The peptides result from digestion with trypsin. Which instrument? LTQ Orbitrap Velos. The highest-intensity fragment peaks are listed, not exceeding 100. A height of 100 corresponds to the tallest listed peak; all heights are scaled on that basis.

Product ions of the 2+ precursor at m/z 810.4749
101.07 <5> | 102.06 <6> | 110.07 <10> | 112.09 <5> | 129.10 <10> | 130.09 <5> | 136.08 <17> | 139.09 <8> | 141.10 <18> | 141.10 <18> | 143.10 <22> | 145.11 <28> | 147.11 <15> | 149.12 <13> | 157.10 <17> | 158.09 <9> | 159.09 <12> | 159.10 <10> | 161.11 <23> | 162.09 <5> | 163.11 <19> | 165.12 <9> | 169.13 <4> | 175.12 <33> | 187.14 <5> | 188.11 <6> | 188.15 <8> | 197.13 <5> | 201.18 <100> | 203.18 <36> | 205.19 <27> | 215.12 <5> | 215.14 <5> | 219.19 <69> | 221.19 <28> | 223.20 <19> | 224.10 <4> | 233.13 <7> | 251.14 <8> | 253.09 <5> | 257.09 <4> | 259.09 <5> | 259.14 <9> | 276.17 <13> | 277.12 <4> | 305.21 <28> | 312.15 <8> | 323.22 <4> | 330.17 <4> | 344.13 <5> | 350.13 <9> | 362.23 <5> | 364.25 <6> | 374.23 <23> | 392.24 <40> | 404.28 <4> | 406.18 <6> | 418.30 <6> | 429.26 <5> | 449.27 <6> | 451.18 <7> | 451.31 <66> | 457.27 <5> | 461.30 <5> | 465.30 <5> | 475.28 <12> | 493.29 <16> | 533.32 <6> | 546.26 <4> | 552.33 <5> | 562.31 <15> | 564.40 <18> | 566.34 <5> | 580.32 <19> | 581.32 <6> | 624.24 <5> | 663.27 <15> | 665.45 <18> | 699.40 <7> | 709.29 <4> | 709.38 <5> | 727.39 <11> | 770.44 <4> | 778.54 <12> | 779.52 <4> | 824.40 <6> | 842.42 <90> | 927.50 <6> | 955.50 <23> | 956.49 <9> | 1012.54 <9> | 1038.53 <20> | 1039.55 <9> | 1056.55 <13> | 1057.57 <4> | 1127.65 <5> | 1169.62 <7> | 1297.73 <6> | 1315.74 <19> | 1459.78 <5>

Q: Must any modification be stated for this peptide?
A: Yes. On the peptide: an iTRAQ 8-plex tag on the N-terminus and an iTRAQ 8-plex tag on K9.

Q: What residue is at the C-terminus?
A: Lysine, i.e. K.

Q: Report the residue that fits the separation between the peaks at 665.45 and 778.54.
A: Taking the difference yields 113.09, in agreement with leucine or isoleucine (L/I), residue mass 113.08.

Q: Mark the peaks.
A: 451.31: y1 +K(itraq8), 564.40: y2 +I, 665.45: y3 +T, 778.54: y4 +L, 1127.65: y7 +SFD, 392.24: b1 +(itraq8)-S, 493.29: b2 +T, 580.32: b3 +S, 727.39: b4 +F, 842.42: b5 +D, 955.50: b6 +L, 1056.55: b7 +T, 1169.62: b8 +I, 475.28: b2-H2O, 562.31: b3-H2O, 709.38: b4-H2O, 824.40: b5-H2O, 1038.53: b7-H2O, 364.25: a1, 465.30: a2, 552.33: a3, 927.50: a6, 312.15: int(DLT-H2O), 330.17: int(DLT), 350.13: int(SFD), 451.18: int(TSFD), 305.21: tag ion

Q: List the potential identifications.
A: (itraq8)-STSFDLTIK(itraq8)
Estimated probability: 0.99
Other possibilities: -

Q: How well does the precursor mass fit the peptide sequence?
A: The computed m/z is 810.4768; the error is therefore -2.4 ppm.